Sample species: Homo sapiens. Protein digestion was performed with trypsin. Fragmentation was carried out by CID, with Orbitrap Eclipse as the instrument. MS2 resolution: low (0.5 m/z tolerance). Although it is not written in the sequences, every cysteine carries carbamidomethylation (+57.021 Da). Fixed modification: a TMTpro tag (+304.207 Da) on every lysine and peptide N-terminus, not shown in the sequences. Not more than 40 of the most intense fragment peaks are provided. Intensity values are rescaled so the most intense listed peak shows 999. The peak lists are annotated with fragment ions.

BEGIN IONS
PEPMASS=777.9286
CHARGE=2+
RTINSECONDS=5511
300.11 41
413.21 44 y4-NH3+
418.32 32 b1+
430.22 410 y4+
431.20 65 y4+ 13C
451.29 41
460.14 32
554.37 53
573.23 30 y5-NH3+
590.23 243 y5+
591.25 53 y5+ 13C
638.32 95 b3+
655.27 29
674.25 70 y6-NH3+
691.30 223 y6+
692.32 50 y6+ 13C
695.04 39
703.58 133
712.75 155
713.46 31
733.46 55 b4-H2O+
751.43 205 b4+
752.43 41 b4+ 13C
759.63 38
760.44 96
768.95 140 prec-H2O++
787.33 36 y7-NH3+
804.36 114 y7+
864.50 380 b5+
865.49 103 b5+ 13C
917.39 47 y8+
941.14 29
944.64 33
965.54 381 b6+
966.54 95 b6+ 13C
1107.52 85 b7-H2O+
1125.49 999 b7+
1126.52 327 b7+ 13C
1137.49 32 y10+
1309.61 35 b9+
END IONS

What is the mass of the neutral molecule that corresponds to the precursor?
1553.843 Da, which is the difference m/z − 1.00728 multiplied by 2.

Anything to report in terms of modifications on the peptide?
The answer is no.

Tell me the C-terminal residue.
L/I, leucine or isoleucine.

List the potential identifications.
1. LGYILTCPSNL	99%

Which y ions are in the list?
y4, y5, y6, y7, y8 and y10.